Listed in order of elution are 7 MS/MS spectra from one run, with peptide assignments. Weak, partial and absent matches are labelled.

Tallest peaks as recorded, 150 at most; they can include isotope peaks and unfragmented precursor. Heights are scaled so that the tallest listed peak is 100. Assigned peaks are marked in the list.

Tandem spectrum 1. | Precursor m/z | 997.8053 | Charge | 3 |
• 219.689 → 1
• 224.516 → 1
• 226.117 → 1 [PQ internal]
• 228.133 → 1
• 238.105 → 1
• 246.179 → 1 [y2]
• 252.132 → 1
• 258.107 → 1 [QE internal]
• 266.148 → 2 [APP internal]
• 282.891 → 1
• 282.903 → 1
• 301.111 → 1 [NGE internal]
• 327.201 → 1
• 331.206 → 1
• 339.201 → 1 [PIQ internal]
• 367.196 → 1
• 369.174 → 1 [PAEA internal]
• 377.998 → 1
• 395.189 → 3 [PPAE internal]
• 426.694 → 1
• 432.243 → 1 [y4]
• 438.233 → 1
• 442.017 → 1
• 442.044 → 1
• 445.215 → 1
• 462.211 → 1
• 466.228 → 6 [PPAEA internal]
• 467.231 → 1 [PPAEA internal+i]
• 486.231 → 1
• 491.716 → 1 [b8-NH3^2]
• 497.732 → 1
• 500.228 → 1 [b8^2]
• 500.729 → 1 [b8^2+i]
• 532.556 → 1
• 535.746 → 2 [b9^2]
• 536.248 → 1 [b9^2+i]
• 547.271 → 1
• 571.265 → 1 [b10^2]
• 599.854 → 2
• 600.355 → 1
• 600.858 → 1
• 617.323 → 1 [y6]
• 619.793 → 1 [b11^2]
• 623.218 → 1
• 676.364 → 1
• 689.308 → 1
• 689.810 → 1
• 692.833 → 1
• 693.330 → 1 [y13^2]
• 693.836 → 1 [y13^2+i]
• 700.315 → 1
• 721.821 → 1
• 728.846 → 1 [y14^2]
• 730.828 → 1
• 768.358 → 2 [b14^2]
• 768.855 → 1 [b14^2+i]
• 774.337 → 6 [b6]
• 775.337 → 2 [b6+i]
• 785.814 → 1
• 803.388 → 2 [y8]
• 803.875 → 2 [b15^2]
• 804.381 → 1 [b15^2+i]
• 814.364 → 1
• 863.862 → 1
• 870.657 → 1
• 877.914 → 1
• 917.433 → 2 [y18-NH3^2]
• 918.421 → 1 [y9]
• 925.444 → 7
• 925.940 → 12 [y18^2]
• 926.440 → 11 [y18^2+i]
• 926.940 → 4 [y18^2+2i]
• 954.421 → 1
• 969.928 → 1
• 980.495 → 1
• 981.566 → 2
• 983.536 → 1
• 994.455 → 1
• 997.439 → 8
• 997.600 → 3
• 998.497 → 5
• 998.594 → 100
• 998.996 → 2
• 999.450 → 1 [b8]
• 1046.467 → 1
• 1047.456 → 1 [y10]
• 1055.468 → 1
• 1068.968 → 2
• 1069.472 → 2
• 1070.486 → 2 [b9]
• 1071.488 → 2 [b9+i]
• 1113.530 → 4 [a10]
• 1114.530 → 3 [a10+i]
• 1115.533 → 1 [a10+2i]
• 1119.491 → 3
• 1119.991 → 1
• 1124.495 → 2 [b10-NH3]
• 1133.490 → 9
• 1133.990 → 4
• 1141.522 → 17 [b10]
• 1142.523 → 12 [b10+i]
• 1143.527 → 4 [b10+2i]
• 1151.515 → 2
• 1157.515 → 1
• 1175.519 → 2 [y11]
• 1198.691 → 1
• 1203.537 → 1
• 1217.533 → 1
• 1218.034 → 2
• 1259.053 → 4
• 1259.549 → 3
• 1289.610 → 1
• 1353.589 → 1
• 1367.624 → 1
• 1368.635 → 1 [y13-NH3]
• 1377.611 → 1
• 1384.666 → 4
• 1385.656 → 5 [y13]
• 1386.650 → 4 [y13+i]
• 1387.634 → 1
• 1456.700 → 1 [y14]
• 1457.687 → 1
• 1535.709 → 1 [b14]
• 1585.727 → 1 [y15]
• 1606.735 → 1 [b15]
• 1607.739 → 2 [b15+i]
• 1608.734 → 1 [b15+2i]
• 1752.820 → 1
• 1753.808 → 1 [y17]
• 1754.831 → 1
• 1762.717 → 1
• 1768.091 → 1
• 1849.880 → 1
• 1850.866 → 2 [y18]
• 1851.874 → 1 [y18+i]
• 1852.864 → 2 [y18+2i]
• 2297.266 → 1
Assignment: FPEREDPQAAPPAEAPIQEN(deam)GEANGEVK
Probability: 85%
Also possible: FPEREDPQAAPPAEAPIQ(deam)ENGEANGEVK 10%
Stretches of unproven order: F1-D6, P7-Q8, P12-A13, P16-I17, G21-E22, A23-N24, G25-E26, V27-K28

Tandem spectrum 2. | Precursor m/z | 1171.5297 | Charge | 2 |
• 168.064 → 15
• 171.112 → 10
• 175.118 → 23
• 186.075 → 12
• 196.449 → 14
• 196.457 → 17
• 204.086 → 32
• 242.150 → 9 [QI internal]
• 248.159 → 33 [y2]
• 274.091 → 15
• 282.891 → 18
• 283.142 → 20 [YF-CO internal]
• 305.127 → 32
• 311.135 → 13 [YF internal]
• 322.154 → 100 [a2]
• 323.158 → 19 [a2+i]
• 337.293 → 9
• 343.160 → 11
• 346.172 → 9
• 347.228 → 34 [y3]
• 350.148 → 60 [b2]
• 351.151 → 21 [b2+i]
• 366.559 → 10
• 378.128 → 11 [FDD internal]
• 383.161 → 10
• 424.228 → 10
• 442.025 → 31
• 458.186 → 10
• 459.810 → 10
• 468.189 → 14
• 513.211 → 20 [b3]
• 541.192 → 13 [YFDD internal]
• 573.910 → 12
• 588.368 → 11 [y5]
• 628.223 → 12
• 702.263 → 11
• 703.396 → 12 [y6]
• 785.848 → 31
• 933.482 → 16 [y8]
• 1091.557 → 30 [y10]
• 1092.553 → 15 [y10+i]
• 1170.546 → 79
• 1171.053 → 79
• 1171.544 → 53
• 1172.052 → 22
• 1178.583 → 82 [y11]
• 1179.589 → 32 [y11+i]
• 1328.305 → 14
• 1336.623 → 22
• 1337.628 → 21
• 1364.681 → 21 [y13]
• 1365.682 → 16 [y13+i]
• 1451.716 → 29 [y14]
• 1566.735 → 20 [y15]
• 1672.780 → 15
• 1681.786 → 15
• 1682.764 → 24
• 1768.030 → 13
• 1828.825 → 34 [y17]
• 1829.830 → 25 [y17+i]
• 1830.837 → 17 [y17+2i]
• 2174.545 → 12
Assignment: WYYFDDSSVSSATEDQIVTK at M+1
Probability: 99%
Stretches of unproven order: W1-Y2, F4-D5, S8-V9, S11-A12, T13-E14, Q16-I17, T19-K20

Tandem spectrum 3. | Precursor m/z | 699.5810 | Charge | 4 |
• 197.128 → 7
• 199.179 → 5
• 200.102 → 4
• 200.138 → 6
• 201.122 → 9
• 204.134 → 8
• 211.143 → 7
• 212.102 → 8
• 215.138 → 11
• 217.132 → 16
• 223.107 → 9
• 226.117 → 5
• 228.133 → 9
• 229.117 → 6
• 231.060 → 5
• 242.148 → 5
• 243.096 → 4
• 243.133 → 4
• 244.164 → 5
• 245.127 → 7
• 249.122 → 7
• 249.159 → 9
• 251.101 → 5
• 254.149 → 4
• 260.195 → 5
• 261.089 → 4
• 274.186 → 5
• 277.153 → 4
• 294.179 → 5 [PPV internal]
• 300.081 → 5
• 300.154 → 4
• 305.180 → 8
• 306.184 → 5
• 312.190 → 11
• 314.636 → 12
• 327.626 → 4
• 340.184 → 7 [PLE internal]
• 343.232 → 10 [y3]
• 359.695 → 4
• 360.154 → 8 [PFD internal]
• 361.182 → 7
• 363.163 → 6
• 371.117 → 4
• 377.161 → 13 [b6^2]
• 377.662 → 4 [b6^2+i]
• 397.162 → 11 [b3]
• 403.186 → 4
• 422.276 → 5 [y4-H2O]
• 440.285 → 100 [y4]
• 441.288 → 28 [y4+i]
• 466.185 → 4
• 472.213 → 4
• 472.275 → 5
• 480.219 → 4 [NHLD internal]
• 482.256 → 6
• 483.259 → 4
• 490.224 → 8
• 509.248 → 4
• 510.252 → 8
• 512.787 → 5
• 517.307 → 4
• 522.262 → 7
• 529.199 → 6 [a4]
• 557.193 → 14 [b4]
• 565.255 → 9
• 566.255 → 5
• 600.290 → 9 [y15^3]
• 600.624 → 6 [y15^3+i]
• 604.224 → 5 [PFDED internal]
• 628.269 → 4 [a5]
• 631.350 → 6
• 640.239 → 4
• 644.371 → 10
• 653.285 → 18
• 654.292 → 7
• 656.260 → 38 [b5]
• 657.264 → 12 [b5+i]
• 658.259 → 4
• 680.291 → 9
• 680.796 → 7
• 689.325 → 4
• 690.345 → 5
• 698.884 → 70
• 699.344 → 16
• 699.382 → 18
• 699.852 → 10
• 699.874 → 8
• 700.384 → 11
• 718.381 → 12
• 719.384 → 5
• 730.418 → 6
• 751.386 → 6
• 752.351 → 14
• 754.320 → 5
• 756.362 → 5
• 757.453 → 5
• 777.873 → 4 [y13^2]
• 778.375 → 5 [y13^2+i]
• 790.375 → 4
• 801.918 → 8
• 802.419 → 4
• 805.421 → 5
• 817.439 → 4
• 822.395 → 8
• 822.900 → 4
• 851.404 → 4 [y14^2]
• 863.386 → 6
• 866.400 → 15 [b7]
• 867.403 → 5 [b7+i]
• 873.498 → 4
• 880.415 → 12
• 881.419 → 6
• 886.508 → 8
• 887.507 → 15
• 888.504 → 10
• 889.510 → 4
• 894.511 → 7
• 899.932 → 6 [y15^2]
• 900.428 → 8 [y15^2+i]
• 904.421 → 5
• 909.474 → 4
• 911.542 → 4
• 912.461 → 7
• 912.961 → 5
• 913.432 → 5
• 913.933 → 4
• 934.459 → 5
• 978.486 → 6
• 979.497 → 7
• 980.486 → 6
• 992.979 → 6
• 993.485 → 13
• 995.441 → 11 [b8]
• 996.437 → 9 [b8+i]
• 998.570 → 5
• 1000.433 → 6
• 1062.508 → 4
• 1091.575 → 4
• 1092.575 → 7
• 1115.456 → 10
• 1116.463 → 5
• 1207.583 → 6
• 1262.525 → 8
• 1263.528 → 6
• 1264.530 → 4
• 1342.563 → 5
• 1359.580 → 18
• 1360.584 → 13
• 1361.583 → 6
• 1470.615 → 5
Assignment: C(cam)VHC(cam)VPLEPFDEDYLNHLDPPVK at M+2
Probability: 80%
Also possible: C(cam)VHC(cam)VPLEPFDEDYLN(deam)HLDPPVK at M+1 10%

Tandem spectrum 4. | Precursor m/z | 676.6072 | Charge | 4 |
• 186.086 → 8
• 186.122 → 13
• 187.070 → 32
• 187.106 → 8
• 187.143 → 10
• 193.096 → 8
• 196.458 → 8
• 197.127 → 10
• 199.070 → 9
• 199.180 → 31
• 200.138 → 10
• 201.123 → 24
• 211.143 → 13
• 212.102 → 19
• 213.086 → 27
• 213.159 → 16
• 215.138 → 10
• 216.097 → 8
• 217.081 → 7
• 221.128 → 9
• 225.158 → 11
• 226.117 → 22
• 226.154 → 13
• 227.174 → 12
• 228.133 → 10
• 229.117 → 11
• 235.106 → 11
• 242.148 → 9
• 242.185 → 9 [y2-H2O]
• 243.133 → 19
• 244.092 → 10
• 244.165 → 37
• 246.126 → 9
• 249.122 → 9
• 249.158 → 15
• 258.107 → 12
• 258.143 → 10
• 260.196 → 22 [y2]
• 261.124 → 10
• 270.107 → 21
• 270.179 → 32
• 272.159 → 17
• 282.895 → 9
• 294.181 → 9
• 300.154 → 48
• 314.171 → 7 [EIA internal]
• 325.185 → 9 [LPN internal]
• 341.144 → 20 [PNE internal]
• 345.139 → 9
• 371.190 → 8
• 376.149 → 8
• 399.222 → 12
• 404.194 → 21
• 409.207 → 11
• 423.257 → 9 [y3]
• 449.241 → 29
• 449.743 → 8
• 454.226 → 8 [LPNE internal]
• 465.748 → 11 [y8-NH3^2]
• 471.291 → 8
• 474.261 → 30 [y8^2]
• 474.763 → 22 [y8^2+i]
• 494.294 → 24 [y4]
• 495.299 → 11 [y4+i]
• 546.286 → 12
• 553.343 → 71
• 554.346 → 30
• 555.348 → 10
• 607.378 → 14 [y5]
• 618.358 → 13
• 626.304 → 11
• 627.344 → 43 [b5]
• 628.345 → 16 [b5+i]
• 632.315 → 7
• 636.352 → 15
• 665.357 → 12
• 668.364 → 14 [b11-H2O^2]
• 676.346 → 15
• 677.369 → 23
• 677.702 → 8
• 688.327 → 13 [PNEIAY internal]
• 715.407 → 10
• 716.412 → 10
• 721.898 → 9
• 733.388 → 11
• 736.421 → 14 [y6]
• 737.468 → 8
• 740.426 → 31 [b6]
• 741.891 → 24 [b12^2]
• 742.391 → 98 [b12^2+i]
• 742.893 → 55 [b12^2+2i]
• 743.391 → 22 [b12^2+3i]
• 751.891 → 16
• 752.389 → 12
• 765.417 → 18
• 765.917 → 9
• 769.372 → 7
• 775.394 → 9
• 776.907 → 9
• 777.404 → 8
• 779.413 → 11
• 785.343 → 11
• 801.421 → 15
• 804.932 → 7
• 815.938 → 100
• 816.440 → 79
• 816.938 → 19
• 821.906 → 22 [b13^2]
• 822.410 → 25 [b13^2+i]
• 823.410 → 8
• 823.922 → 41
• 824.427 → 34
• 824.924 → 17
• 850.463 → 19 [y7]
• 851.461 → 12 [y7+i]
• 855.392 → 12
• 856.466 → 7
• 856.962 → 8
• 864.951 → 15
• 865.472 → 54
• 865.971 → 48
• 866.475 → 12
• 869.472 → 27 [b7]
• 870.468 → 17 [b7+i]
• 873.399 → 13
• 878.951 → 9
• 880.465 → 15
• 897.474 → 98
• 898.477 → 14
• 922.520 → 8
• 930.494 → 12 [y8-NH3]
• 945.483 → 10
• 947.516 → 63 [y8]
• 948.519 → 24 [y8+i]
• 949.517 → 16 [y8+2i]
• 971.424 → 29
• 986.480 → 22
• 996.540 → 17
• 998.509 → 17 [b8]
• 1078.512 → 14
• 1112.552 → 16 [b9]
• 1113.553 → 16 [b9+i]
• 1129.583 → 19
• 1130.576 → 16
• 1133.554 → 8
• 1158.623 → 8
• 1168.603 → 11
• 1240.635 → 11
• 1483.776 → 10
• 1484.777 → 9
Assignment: LRELDLEENKLEC(cam)LPNEIAYLK at M+1
Probability: 99%
Stretches of unproven order: L1-D5, K10-E12, L21-K22

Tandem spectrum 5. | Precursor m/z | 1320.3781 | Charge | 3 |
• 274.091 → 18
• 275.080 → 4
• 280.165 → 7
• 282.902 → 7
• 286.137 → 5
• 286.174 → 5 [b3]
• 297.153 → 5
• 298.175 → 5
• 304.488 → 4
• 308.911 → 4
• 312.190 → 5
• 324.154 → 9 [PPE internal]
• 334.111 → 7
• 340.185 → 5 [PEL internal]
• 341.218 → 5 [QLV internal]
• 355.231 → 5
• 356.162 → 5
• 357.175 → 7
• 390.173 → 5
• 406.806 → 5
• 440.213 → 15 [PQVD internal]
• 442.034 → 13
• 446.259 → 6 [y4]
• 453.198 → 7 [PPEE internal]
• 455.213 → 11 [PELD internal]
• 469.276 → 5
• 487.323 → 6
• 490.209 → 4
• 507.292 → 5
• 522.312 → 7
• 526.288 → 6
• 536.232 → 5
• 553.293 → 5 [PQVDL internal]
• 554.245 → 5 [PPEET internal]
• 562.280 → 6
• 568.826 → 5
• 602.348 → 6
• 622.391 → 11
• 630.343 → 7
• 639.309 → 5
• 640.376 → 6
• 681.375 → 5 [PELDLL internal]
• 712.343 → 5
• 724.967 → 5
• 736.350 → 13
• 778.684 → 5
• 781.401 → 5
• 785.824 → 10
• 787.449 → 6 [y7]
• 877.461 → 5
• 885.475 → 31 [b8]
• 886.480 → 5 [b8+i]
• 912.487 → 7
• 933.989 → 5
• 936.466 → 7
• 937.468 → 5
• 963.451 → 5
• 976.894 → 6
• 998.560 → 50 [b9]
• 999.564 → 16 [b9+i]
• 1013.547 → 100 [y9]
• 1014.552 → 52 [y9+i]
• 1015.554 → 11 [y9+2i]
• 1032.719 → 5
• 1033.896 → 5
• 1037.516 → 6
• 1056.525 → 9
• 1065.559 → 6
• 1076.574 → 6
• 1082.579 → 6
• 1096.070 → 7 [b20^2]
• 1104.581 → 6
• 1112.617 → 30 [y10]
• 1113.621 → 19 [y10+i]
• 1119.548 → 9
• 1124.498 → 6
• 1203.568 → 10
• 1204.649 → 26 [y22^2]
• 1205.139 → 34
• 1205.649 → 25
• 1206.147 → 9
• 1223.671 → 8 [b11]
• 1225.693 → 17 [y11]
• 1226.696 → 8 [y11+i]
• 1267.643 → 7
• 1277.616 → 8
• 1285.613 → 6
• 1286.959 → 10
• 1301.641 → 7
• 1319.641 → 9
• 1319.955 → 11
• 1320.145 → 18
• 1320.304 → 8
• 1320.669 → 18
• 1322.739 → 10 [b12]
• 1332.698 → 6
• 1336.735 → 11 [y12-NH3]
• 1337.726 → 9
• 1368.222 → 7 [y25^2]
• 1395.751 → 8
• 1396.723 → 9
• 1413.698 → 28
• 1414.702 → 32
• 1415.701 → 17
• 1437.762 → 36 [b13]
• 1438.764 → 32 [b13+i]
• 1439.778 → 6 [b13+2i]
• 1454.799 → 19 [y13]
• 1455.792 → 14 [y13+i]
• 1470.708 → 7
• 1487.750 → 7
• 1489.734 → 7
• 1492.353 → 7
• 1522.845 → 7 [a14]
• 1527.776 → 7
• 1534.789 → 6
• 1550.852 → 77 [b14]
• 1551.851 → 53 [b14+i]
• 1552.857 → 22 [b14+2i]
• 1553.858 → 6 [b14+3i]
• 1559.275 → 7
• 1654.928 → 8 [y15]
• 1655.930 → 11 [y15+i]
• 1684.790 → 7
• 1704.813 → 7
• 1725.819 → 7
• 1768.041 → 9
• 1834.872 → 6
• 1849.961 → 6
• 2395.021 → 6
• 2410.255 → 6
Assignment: SVVSQRLDLPQVDLPPEETSLSLTQLVPELDLLGEK at M+1
Probability: 90%
Stretches of unproven order: S1-V3, S4-D8, P10-Q11, P15-S20, S22-L23, T24-Q25, P28-E29, L30-L32, L33-K36

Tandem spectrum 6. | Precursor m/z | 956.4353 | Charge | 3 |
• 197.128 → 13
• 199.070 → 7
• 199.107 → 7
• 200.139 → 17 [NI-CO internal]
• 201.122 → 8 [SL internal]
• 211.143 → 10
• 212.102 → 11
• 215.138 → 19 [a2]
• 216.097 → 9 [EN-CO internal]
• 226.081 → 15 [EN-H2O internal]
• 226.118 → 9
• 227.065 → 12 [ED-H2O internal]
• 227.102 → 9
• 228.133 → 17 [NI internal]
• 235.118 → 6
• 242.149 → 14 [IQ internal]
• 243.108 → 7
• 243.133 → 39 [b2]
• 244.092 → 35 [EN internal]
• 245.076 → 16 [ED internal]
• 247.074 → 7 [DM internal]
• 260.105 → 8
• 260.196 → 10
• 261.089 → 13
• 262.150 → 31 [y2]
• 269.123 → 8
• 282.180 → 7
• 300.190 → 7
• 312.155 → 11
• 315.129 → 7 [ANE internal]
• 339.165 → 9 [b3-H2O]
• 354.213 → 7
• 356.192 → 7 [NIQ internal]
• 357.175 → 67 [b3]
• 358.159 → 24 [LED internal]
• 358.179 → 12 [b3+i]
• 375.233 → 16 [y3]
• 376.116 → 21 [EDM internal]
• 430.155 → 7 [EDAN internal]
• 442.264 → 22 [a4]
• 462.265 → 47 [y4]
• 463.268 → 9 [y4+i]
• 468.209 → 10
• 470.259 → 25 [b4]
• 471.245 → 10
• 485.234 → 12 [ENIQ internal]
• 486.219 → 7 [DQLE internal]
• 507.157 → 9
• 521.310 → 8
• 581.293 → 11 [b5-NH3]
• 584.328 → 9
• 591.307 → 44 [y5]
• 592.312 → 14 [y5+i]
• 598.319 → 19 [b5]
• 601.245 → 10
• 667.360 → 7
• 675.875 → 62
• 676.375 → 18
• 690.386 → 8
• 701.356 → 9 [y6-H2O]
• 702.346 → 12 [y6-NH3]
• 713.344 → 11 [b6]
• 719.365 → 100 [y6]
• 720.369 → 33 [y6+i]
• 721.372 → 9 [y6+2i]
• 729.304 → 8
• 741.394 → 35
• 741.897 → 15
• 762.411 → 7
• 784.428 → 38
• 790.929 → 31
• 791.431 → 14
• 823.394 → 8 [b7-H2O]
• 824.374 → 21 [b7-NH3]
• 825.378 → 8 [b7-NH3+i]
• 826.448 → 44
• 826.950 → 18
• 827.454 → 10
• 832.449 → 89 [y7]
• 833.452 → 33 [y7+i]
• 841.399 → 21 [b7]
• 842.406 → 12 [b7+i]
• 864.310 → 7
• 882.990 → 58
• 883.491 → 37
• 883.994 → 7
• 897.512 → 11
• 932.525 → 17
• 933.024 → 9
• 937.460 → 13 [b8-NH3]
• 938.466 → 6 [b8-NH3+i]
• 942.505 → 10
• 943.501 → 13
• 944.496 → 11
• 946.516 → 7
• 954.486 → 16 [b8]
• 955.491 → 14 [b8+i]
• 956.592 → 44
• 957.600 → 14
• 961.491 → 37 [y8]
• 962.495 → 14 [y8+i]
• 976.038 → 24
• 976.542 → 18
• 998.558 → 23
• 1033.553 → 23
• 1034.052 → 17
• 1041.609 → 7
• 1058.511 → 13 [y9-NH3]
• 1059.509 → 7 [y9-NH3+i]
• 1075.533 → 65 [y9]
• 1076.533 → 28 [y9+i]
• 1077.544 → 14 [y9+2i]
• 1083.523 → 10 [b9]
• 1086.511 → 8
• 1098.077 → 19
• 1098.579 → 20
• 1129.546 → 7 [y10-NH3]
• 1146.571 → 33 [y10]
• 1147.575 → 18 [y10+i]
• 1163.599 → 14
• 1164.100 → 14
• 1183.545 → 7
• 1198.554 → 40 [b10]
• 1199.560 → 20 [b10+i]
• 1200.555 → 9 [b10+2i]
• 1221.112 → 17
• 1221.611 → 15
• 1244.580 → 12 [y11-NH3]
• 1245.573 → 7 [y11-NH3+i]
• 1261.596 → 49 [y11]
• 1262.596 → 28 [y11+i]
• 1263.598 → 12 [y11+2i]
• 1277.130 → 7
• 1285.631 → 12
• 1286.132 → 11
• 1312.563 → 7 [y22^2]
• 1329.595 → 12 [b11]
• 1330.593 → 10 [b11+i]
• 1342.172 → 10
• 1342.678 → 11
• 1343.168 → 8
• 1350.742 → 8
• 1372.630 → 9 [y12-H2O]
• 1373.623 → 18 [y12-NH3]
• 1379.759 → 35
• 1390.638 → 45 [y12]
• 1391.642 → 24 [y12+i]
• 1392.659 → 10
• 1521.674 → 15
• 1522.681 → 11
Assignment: IENIQDQLEDMM(ox)EDANEIQESLSR at M+1
Probability: 50%
Also possible: IENIQDQLEDM(ox)MEDANEIQESLSR at M+1 45%

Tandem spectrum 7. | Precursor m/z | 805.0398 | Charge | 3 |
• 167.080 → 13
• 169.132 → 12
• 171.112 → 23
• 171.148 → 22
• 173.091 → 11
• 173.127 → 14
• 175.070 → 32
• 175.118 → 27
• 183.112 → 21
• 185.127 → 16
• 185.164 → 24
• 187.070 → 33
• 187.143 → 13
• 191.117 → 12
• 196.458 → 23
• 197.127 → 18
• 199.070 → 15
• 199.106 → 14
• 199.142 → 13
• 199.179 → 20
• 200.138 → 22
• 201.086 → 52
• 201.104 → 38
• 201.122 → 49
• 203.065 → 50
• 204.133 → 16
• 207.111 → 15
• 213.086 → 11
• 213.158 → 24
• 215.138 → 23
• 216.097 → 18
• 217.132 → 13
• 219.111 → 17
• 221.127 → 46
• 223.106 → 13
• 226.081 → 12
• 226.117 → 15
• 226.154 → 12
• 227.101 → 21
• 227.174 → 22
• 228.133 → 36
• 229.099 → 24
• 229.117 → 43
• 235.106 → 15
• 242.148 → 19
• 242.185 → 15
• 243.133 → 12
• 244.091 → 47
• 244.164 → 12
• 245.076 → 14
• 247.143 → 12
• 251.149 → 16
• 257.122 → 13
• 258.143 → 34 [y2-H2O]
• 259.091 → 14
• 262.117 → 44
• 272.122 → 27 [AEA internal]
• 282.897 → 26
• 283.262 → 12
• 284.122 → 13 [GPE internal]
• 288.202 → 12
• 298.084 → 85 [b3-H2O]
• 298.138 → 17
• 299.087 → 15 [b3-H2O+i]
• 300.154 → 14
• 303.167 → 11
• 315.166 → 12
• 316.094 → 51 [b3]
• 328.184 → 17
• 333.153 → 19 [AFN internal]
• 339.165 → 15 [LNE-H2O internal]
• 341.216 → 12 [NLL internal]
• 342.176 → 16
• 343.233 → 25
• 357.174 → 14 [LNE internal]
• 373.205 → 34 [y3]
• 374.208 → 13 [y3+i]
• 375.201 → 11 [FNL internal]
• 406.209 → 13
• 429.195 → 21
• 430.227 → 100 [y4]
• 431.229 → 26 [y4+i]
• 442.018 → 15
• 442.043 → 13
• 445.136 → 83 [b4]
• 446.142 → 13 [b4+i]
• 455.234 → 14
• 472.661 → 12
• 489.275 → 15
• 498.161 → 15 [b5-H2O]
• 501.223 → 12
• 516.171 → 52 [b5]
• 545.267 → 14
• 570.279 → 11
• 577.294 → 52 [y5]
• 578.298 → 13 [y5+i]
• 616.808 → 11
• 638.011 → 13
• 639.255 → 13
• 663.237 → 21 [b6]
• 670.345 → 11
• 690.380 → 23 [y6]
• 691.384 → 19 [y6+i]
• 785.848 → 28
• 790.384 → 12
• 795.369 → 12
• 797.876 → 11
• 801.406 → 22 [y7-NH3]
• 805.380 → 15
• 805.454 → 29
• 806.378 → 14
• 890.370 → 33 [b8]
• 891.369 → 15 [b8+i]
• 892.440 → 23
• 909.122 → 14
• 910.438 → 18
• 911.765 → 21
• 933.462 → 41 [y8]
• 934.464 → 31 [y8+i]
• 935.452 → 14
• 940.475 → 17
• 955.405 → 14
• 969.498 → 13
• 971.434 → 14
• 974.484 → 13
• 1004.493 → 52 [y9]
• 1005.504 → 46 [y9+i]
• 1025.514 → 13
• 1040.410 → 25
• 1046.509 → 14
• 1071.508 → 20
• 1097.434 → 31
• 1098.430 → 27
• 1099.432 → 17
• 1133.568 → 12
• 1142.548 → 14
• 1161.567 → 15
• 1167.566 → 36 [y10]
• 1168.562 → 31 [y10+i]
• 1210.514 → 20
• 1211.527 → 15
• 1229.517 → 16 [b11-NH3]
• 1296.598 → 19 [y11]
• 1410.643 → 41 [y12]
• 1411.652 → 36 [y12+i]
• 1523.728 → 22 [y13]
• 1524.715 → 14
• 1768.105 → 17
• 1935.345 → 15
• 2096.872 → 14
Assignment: C(pyrocam)TAEAFNLLNEYADQLFGPEK
Probability: 70%

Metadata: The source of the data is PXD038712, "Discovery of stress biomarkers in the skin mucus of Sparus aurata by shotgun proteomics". This one is from Sparus aurata. The sample: material: skin mucus; treatment: hypoxia. For digestion, trypsin was used. The experiment used Q Exactive as its mass spectrometer.